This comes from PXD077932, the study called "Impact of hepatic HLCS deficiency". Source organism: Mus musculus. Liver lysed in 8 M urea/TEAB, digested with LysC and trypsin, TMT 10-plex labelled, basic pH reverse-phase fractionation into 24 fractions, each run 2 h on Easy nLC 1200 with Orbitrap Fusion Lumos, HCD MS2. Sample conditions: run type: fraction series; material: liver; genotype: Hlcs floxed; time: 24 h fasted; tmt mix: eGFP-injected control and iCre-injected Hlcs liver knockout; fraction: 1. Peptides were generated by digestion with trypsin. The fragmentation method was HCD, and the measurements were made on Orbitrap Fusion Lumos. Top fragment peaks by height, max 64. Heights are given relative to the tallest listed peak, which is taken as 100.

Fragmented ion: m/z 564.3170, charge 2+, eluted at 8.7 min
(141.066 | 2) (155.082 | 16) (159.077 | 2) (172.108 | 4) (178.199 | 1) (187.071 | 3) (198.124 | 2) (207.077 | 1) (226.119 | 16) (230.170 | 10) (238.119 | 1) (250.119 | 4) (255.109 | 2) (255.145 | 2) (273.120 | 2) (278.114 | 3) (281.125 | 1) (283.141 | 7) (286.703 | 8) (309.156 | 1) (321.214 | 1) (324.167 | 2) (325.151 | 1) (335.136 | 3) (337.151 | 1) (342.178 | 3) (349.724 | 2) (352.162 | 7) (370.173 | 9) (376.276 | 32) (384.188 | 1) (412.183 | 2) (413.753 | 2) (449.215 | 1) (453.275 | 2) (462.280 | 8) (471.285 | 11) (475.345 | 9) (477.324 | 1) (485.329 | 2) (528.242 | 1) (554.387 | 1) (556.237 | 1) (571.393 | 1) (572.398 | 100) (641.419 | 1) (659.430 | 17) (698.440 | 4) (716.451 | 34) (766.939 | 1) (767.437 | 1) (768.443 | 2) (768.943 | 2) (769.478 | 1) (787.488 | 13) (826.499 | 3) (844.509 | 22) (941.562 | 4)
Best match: GEPGAGSPVK[TMT6plex] (prob. 99%)
PTMs: a TMT 6/10/11-plex tag on K10 | Formula: C46[13C]4H83N12[15N]O16 | Theoretical neutral mass: 1126.6185 Da | Precursor error: +0.8 ppm | Share of listed intensity explained: 84% | Cleavages seen: 8 of 9 | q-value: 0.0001 | Source protein: 5-oxoprolinase (Oplah, Q8K010) | Position in protein: 145-154 | Protein's organism: Mus musculus | Neutral mass: 1126.619 Da | Order taken from the database: G1-E2
Peaks accounted for:
155.082 internal-PG
159.077 a2
187.071 b2
226.119 internal-PGA
230.170 tag ion
273.120 internal-GAGS
283.141 internal-PGAG
349.724 y5-H2O^2+
370.173 internal-PGAGS
376.276 y1
384.188 a5
412.183 b5
413.753 y7-H2O^2+
462.280 y8-H2O^2+
471.285 y8^2+
475.345 y2
528.242 a7
554.387 y3-H2O
556.237 b7
572.398 y3
641.419 y4-H2O
659.430 y4
698.440 y5-H2O
716.451 y5
769.478 y6-H2O
787.488 y6
826.499 y7-H2O
844.509 y7
941.562 y8